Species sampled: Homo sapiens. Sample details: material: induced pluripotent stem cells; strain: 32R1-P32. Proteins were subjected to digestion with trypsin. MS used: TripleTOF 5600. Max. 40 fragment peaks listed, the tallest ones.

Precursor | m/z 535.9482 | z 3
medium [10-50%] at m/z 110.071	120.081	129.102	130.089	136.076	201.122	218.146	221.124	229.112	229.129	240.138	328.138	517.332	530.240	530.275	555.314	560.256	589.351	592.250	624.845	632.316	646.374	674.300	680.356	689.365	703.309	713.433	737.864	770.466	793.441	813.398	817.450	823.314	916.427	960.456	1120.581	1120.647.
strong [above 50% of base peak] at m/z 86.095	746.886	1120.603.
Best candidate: IDEKPETFESLVAK, probability 99%
Mods: none | Calculated mass: 1604.8298 Da | Intensity explained: 55% | Cleavages seen: 8 of 13 | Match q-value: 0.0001 | Protein: Kanadaptin (SLC4A1AP, Q9BWU0) | Location: 438-451 | Organism: Homo sapiens | Neutral mass: 1604.823 Da | Residues the ladder does not order: P5-T7, S10-V12, A13-K14
Annotated peaks: 218.146 = y(2)+; 517.332 = y(5)+; 646.374 = y(6)+; 793.441 = y(7)+; 1120.581 = y(10)+; 624.845 = y(11)++; 689.365 = y(12)++; 746.886 = y(13)++; 813.398 = b(7)+; 960.456 = b(8)+; 129.102 = y(1)-H2O+; 680.356 = y(12)-H2O++; 737.864 = y(13)-H2O++; 201.122 = a(2)+; 530.275 = parent-NH3+++; 86.095 = imm. L/I; 120.081 = imm. F